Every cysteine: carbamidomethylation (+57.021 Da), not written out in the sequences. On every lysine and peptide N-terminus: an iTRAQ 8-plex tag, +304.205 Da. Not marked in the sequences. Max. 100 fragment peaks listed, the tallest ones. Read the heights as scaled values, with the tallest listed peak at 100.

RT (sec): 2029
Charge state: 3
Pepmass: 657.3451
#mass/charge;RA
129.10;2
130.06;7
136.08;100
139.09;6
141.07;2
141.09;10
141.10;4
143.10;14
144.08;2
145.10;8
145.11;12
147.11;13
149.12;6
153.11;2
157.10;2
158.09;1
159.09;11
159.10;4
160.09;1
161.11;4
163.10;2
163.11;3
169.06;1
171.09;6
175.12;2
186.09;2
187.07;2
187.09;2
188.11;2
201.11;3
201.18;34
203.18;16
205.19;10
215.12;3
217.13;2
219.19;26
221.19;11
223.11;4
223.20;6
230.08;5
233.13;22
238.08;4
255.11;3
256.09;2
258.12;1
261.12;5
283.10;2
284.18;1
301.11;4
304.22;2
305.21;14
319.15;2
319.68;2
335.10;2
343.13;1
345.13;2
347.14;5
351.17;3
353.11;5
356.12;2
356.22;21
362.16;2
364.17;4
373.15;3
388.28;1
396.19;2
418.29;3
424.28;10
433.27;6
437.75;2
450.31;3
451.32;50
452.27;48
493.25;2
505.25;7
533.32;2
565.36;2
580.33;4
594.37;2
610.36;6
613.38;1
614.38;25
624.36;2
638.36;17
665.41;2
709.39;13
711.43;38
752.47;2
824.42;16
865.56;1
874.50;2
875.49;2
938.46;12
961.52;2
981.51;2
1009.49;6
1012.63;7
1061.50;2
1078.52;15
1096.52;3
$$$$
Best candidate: FWADNASYPYK
Estimated confidence: confident
PTMs: only the fixed ones
Formula: C80[13C]14H132N20[15N]2O24
Calculated monoisotopic mass: 1969.0195 Da
Intensity explained: 58%
Backbone bonds with an ion: 10 of 10
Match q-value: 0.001
Source protein: Nitrate transport protein (MAE_14800, B0JUB4)
Species: Microcystis aeruginosa
Precursor neutral mass: 1969.013 Da
Order not shown by the fragments: none
Fragment ions:
immonium Y 136.08
int NA-CO 158.09
immonium W 159.09
int NA 186.09
int AD 187.07
int DN 230.08
int YP-CO 233.13
int WA 258.12
int YP 261.12
int ADN 301.11
whole tag 305.21
y3++ 356.22
int WAD 373.15
a1 424.28
y4++ 437.75
y1 451.32
b1 452.27
a2 610.36
y2 614.38
b2 638.36
b3 709.39
y3 711.43
b4 824.42
y4 874.50
b5 938.46
y5 961.52
a6 981.51
b6 1009.49
b7-H2O 1078.52

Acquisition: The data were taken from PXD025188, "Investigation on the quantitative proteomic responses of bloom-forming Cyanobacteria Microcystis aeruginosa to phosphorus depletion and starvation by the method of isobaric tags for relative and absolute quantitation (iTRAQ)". The sample analysed here came from Microcystis aeruginosa. The sample: strain: FACHB-905; material: cells; medium: BG-11 with varied phosphorus; time: 7 days; mixed conditions: phosphorus 5.4 mg/L (2 replicates), 0.054 mg/L (3 replicates), 0 mg/L (3 replicates); fraction: SCX fraction 7. Digestion enzyme: trypsin. Recorded with HCD fragmentation (instrument: Q Exactive HF).